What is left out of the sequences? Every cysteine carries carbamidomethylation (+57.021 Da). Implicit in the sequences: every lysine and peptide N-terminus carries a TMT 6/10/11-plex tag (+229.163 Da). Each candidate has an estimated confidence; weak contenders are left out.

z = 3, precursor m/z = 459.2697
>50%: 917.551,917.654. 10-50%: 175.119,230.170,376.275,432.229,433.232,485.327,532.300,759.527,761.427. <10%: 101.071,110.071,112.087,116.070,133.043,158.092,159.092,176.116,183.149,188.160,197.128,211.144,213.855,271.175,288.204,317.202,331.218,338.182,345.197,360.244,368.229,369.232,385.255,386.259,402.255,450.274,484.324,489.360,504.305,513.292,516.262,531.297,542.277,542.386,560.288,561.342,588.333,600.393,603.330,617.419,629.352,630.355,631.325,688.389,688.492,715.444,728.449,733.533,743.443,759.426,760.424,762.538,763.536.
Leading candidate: DNTAQQIK, near certain, 99%
PTMs: only the fixed ones; Monoisotopic mass: 1374.7873 Da; Error: -0.0 ppm; Cleavages seen: 6 of 7; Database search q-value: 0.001; From protein: Serpin B3 (SERPINB3, P29508); Location: 47-54; Taxon: Homo sapiens
Ions assigned: 376.275 y1; 489.360 y2; 617.419 y3; 345.197 b1; 560.288 b3; 631.325 b4; 600.393 y3-17; 728.449 y4-17; 542.277 b3-18; 317.202 a1; 603.330 a4; 101.071 imm Q; 230.170 tag ion

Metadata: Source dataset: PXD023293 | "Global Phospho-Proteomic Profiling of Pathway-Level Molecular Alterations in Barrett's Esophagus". Species sampled: Homo sapiens. Proteolysis was carried out with trypsin. Run on Q Exactive HF-X. Fragments with a clear isotope pattern were recalculated as singly charged ions.